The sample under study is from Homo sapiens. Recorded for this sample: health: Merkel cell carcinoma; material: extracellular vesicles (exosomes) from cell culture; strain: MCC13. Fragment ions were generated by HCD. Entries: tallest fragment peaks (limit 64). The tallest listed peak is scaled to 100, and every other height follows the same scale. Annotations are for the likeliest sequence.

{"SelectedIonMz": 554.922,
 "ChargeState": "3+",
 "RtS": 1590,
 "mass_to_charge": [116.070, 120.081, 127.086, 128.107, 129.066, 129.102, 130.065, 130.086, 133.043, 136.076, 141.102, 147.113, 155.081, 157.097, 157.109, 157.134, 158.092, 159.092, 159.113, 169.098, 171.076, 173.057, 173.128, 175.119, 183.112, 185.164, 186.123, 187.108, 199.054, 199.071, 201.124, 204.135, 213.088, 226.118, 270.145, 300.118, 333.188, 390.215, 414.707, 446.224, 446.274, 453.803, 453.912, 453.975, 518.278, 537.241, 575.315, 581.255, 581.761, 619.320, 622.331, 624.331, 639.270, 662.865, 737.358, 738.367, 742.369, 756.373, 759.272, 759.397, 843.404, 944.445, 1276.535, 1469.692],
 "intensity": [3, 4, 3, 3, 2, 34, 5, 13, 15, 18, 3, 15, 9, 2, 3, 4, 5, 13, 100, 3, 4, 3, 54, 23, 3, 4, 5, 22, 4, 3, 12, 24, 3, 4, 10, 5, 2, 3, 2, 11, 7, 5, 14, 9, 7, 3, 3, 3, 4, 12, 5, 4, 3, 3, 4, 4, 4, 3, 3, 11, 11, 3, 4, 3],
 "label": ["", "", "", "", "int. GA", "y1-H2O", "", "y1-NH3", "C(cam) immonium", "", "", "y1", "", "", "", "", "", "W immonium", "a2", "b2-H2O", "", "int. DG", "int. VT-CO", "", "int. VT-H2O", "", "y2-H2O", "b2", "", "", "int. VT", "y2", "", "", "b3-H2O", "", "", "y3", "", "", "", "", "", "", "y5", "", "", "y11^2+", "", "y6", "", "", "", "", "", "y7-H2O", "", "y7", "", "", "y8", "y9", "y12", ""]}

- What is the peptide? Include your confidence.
  #1 SVTVDGC(+57.02)TSHTGAWGK	99%

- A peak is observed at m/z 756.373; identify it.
  The peak at m/z 756.373 belongs to y7, i.e. the last 7 residues (HTGAWGK), charge 1+.